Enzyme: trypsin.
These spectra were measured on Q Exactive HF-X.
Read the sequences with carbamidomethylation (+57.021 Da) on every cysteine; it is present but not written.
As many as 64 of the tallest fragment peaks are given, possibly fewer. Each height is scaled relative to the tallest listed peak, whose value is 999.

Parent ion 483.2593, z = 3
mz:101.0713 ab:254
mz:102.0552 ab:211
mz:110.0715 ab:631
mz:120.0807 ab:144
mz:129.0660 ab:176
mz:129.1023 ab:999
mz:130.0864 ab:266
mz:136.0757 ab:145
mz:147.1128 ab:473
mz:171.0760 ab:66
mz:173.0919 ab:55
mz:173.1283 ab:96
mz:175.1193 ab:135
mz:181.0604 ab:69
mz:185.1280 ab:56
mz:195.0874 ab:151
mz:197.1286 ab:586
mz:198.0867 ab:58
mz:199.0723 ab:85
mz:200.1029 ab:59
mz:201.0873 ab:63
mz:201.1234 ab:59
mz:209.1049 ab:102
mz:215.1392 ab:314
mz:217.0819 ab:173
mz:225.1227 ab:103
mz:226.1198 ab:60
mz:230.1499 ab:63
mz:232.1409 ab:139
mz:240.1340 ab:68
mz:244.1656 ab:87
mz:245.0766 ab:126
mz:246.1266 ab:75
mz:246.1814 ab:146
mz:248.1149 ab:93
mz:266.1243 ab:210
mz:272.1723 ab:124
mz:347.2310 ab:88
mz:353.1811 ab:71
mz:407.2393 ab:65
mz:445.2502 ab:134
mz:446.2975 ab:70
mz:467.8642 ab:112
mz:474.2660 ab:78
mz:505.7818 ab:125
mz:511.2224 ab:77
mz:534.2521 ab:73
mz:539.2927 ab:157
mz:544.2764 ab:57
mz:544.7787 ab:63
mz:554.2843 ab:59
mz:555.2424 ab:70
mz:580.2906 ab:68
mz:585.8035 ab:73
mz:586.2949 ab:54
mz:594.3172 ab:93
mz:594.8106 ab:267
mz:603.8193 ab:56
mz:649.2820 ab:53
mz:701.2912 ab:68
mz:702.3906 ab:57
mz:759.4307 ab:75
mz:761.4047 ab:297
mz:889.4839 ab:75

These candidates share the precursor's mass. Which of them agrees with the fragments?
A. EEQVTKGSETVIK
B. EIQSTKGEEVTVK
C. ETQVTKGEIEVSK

Option B.

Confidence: 99%
Ions assigned: 147.1128 is y1, 246.1814 is y2, 347.2310 is y3, 446.2975 is y4, 761.4047 is y7, 445.2502 is y8^2, 539.2927 is y10^2, 129.1023 is y1-H2O, 130.0864 is y1-NH3, 594.3172 is y11-H2O^2, 594.8106 is y11-NH3^2, 225.1227 is b2-H2O, 353.1811 is b3-H2O, 102.0552 is a1, 215.1392 is a2, 101.0713 is immonium Q